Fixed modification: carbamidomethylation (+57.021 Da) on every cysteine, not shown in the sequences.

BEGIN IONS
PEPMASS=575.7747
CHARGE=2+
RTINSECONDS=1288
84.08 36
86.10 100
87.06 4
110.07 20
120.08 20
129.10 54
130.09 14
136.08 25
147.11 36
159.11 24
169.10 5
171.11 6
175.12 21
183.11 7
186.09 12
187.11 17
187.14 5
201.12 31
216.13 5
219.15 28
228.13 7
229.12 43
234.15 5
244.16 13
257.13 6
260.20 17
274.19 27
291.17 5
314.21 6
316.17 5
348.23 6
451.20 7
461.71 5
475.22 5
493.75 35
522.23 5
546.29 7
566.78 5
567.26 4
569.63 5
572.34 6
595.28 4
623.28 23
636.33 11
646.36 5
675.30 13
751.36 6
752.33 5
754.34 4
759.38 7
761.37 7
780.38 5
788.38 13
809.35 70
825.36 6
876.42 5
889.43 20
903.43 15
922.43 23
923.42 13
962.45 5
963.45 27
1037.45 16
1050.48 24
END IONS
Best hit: LDIGETACGSK
Reliability: 99%
Chemical formula: C46H79N13O19S
Calculated mass: 1149.5336 Da
Cleavages seen: 10 of 10
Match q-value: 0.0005
Protein: Uncharacterized protein (PSYICH_LOCUS15621, A0A9P0DAU8)
Protein positions: 75-85
Species: Psylliodes chrysocephalus
Neutral mass: 1149.535 Da
Order not fixed by the main ion series: none
Marked peaks:
ion	m/z
y1 +K	147.11
y2 +S	234.15
y3 +G	291.17
y4 +C	451.20
y5 +A	522.23
y6 +T	623.28
y7 +E	752.33
y8 +G	809.35
y9 +I	922.43
y9++	461.71
y10 +D	1037.45
b2 +LD	229.12
y1-H2O	129.10
y1-NH3	130.09
y2-H2O	216.13
a2	201.12
a3	314.21
precursor-NH3++	567.26
K-NH3 immonium	84.08
L/I immonium	86.10

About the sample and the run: The sample originates from Psylliodes chrysocephalus. Sample details: material: whole body, adult females (pool of 4). The digestion used trypsin. Note that the data were acquired on Q Exactive with HCD fragmentation.